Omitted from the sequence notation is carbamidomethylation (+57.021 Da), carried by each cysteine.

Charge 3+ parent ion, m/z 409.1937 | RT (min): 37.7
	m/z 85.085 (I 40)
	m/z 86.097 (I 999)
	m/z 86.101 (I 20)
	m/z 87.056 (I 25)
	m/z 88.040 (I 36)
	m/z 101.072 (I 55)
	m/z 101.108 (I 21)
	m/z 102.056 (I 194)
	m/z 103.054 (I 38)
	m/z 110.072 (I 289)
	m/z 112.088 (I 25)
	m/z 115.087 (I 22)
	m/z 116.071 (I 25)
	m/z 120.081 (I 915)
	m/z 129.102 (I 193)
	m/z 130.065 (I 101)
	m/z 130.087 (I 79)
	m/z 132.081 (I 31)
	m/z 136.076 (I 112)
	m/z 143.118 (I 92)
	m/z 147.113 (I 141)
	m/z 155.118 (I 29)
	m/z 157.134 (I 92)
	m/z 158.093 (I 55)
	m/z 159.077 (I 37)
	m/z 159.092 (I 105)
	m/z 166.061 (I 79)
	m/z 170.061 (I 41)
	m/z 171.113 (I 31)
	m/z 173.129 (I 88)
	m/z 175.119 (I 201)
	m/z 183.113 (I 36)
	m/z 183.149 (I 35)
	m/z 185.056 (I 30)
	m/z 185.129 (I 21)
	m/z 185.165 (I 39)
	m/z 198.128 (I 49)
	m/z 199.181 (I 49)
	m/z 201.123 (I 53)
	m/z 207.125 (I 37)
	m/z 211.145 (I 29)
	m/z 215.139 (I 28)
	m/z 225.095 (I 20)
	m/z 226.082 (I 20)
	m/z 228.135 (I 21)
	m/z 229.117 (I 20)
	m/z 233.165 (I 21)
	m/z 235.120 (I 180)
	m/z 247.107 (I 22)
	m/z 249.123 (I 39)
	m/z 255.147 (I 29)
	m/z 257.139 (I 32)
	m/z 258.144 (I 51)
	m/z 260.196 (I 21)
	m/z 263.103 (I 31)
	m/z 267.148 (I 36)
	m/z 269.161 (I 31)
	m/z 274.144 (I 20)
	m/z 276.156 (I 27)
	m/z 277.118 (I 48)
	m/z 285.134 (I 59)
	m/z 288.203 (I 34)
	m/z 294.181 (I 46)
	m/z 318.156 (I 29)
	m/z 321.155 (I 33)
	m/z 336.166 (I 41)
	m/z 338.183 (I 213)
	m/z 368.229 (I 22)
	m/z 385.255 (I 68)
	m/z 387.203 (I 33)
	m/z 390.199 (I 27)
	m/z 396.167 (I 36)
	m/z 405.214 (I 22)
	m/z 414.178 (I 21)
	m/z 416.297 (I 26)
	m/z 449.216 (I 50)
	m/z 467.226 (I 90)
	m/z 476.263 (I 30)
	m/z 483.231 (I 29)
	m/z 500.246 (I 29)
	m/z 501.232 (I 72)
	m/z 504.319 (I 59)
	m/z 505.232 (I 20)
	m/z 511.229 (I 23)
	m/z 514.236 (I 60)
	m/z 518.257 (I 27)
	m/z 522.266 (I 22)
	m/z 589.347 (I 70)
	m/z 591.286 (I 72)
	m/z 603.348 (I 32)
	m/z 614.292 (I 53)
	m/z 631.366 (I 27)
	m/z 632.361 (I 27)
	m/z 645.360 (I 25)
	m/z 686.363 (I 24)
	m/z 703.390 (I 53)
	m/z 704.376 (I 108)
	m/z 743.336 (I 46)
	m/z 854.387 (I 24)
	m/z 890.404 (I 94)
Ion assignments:
175.119,y1
338.183,y2
467.226,y3
614.292,y4
743.336,y5
890.404,y6
514.236,y7++
336.166,b3
483.231,b4
158.093,y1-NH3
321.155,y2-NH3
449.216,y3-H2O
505.232,y7-H2O++
318.156,b3-H2O
171.113,a2
396.167,int HFE-H2O
414.178,int HFE
511.229,int PHFE
102.056,Imm-E
110.072,Imm-H
112.088,Imm-R-NH3
120.081,Imm-F
136.076,Imm-Y
Top candidate: TPHFEFEYR 99%
PTMs: none; Molecular formula: C58H76N14O16; Calculated monoisotopic mass: 1224.5564 Da; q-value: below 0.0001; Observed mass: 1224.559 Da; Stretches of unproven order: T1-P2

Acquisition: Peptides were generated by digestion with trypsin. The method of fragmentation was HCD.